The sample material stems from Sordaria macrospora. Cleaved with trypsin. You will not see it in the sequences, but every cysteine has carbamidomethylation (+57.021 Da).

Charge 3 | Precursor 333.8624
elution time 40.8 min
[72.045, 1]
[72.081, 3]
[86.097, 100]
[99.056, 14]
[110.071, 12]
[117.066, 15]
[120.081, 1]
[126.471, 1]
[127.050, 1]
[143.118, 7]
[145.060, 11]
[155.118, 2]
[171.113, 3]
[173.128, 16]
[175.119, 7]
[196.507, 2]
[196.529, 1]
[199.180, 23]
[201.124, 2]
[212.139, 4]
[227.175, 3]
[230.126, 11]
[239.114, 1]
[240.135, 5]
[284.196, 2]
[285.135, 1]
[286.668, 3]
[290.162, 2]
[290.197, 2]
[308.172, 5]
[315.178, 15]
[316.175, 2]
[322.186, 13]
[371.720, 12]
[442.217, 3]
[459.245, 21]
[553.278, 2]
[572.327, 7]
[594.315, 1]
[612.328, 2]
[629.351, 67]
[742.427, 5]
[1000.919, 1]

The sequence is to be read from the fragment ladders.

Precursor m/z = 333.8624, charge = 3+, neutral mass = 998.565 Da.

y ladder, starting at 19.018 for water plus a proton, read from the C-terminus:
y1 175.119: +156.101 = R
y2 322.186: +147.067 = F
y3 459.245: +137.059 = H
y4 572.327: +113.082 = L/I
y5 629.351: +57.024 = G
y6 742.427: +113.076 = L/I
Mass difference, last y ion to MH+: 257.15 = perhaps E + K, or R + T (order unknown)

Combined: [257.15]LGLHFR. These steps give only the mass of each gap. L stands for leucine or isoleucine, which have the same mass.

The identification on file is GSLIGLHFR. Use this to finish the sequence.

257.15 = GSL (calculated 257.138)
Calculated mass 998.566 Da; observed 998.565 Da.

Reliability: almost certain
Fragment assignments: 175.119 = y1+, 322.186 = y2+, 459.245 = y3+, 230.126 = y3++, 572.327 = y4+, 286.668 = y4++, 629.351 = y5+, 315.178 = y5++, 742.427 = y6+, 371.720 = y6++, 145.060 = b2+, 442.217 = y3-NH3+, 612.328 = y5-NH3+, 127.050 = b2-H2O+, 240.135 = b3-H2O+, 117.066 = a2+, 143.118 = int. IG-CO, 171.113 = int. IG, 173.128 = int. SL-CO, 199.180 = int. LI-CO, 201.124 = int. SL, 227.175 = int. LI, 284.196 = int. LIG, 285.135 = int. HF, 308.172 = int. GLH, 86.097 = immonium L/I, 110.071 = immonium H, 120.081 = immonium F